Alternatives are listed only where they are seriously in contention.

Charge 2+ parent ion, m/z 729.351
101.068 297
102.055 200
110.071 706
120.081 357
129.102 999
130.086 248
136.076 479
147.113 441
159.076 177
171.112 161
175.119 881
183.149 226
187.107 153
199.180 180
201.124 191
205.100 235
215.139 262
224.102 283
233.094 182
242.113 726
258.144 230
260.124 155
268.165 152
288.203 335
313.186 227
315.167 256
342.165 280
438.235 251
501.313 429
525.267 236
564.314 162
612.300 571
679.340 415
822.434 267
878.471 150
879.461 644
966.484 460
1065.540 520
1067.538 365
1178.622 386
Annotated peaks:
- 147.113: y1
- 438.235: y3
- 525.267: y4
- 612.300: y5
- 822.434: y7
- 879.461: y8
- 966.484: y9
- 1067.538: y10
- 159.076: b2
- 260.124: b3
- 129.102: y1-H2O
- 130.086: y1-NH3
- 258.144: y2-NH3
- 242.113: b3-H2O
- 268.165: internal-GPI
- 136.076: Y immonium
Best match: ASTMTSGPISSYQK
Confidence: near certain, 99%
Modifications: none
Molecular formula: C61H100N16O23S
Explained intensity: 46%
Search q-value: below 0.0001
Precursor neutral mass: 1456.687 Da
Residues the ladder does not order: A1-S2, P8-I9, Y12-Q13

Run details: In terms of species, the sample is from Schistosoma mansoni. The sample: material: male posterior third (back end); time: adult, 45 days after mouse infection; sex: male. The proteins underwent trypsin digestion.